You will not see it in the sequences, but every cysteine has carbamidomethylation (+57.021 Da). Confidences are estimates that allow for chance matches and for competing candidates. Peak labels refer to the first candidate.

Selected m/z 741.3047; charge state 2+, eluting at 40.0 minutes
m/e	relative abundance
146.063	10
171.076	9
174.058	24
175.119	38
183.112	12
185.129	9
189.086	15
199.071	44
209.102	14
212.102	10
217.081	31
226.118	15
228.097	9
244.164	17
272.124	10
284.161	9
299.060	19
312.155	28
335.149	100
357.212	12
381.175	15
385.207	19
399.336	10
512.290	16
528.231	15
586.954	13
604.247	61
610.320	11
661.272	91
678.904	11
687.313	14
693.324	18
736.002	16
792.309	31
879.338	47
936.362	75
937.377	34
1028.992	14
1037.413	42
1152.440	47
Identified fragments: y1+ +R 175.119, y2+ +C 335.149, y5+ +PGD 604.247, y6+ +G 661.272, y7+ +M 792.309, y8+ +S 879.338, y9+ +G 936.362, y10+ +T 1037.413, y11+ +D 1152.440, b2+ +ES 217.081, b2-H2O+ 199.071, b3-H2O+ 312.155, b5-H2O+ 528.231, a2+ 189.086, internal-GPG 212.102
Hits: {"ESLDTGSMGPGDCR": "high, 99%"}
Mods: only the fixed ones
Elemental formula: C56H92N18O25S2
Calculated mass: 1480.5922 Da
Precursor mass error: +1.8 ppm
Share of listed intensity explained: 65%
Species: Homo sapiens
Observed mass: 1480.595 Da

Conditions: The sample analysed here came from Homo sapiens. Peptides were generated by digestion with trypsin. Instrument = Q Exactive.